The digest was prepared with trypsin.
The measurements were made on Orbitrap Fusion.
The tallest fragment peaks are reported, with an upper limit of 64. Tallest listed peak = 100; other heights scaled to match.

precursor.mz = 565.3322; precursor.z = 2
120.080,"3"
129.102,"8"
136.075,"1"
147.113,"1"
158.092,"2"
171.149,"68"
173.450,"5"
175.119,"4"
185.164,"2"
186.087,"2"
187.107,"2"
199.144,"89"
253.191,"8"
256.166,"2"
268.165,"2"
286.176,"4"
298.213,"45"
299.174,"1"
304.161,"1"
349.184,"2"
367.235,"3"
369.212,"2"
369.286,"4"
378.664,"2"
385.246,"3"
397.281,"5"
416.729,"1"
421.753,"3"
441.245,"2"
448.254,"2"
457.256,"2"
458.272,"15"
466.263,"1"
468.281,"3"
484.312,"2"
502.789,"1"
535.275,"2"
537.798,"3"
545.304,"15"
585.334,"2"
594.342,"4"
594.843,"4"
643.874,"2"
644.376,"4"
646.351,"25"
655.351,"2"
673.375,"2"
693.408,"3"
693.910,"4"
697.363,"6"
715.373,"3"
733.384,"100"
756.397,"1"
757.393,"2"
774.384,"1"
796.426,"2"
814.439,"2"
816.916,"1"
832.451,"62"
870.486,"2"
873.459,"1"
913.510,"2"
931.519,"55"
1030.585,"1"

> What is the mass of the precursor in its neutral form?
1128.650 Da, where the mass equals 2 times (m/z − 1.00728).

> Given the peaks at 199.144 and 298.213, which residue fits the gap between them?
Here the gap is 99.069, a match for valine (V) with its residue mass of 99.068.

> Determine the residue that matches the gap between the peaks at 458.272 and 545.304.
Gap: 87.032 | Match: serine (S) | Residue mass: 87.032

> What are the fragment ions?
733.384 → y7
199.144 → b2
171.149 → a2
832.451 → y8
931.519 → y9
298.213 → b3
646.351 → y6
545.304 → y5
458.272 → y4
397.281 → b4
369.286 → a4
286.176 → int VVS
175.119 → y1
715.373 → y7-H2O
385.246 → int VVVS
457.256 → y9-H2O++
158.092 → y1-NH3
814.439 → y8-H2O
187.107 → int VS
441.245 → y4-NH3
484.312 → b5
268.165 → int VVS-H2O
913.510 → y9-H2O
1030.585 → y10
466.263 → y9++
416.729 → y8++

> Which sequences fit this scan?
VVVVSTSPSVR
Reliability: almost certain, 99%
Not ruled out: none in contention

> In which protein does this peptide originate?
[FeFe] hydrogenase, group A (WMQ36_16915, A0ABV1D8E1, Enterocloster hominis), residues 92 to 102.

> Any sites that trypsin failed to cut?
Missed sites: 0.

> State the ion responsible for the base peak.
m/z 733.384 corresponds to y7, i.e. the last 7 residues (STSPSVR), charge 1+.